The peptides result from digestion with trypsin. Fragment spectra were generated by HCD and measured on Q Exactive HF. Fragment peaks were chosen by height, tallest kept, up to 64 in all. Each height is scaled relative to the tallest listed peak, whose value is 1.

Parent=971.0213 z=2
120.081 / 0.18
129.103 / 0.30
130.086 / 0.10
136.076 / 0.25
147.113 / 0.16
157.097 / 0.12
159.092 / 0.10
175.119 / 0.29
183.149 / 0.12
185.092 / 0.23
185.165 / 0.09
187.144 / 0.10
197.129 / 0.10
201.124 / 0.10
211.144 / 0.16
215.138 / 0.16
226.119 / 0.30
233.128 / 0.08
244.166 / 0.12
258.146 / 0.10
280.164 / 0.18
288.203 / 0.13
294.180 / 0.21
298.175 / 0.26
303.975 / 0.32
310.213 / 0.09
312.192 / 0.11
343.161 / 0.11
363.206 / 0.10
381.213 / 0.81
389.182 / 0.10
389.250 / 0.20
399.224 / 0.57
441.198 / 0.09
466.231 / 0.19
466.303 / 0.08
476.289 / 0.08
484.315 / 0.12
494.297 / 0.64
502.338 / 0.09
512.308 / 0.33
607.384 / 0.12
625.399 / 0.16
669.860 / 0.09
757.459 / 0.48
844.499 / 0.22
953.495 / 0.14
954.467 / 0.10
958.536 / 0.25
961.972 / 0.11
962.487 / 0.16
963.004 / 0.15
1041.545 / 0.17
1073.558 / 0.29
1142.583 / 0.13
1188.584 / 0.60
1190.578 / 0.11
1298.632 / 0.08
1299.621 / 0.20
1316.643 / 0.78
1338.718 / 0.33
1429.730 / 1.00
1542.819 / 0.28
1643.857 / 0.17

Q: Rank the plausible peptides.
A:
1. SPLTILQDDNSPGTLTLR | almost certain, 99%

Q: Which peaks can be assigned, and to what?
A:
157.097  a2
175.119  y1
183.149  internal PL-CO
185.092  b2
187.144  internal LT-CO
197.129  internal LT-H2O
211.144  internal PL
215.138  internal LT
280.164  b3-H2O
288.203  y2
294.180  internal PLT-H2O
298.175  b3
312.192  internal PLT
343.161  internal SPGT
381.213  b4-H2O
389.250  y3
399.224  b4
484.315  a5
494.297  b5-H2O
502.338  y4
512.308  b5
607.384  b6-H2O
625.399  b6
757.459  y7
844.499  y8
958.536  y9
1073.558  y10
1188.584  y11
1298.632  y12-H2O
1299.621  y12-NH3
1316.643  y12
1429.730  y13
1542.819  y14
1643.857  y15

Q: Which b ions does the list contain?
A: b2, b3, b4, b5 and b6.